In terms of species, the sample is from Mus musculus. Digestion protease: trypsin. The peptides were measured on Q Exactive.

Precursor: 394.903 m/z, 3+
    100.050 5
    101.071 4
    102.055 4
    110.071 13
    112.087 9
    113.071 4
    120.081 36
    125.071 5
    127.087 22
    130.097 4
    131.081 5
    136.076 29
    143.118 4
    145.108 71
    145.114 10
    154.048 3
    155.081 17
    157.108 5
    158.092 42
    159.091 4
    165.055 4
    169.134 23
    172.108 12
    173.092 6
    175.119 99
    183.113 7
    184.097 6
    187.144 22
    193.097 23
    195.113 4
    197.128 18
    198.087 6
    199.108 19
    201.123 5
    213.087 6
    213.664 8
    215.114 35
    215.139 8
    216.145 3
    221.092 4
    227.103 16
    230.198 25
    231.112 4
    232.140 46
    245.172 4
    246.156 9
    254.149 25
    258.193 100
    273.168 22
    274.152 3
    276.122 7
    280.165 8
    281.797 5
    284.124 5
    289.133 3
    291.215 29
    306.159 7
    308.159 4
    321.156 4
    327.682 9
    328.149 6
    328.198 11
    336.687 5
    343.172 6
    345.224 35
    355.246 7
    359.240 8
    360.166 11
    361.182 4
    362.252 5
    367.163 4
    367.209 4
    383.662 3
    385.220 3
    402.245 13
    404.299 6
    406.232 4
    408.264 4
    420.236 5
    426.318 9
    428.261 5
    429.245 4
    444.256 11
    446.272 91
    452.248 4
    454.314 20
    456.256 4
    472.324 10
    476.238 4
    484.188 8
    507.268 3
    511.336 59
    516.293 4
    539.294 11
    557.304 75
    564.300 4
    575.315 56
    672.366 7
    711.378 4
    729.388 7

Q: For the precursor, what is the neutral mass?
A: 1181.687 Da, obtained as 3 × (m/z − 1.00728).

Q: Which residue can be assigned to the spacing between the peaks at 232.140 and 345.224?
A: Subtraction gives 113.084, which matches the residue mass of leucine or isoleucine (L/I) (113.084).

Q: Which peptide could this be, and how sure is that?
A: [+144.1021]-IPVGPETLGR
ID confidence: 99%

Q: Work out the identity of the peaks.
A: 175.119 y1, 232.140 y2, 345.224 y3, 446.272 y4, 575.315 y5, 672.366 y6, 336.687 y6^2, 729.388 y7, 258.193 b1, 355.246 b2, 454.314 b3, 511.336 b4, 157.108 y1-H2O, 158.092 y1-NH3, 215.114 y2-NH3, 328.198 y3-NH3, 428.261 y4-H2O, 429.245 y4-NH3, 557.304 y5-H2O, 327.682 y6-H2O^2, 711.378 y7-H2O, 230.198 a1, 426.318 a3, 127.087 int(GP-CO), 155.081 int(GP), 169.134 int(PV-CO), 187.144 int(TL-CO), 197.128 int(PV), 199.108 int(PE-CO), 215.139 int(TL), 227.103 int(PE), 254.149 int(PVG), 284.124 int(GPE), 328.149 int(PET), 102.055 imm(E), 112.087 imm(R-NH3), 145.108 tag ion

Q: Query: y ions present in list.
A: y1, y2, y3, y4, y5, y6 and y7.

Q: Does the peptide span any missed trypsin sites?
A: Missed cleavages: none.

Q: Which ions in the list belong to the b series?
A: b1, b2, b3 and b4.

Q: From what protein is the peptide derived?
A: ATP synthase F(1) complex catalytic subunit beta, mitochondrial (Atp5f1b, P56480), residues 134 to 143.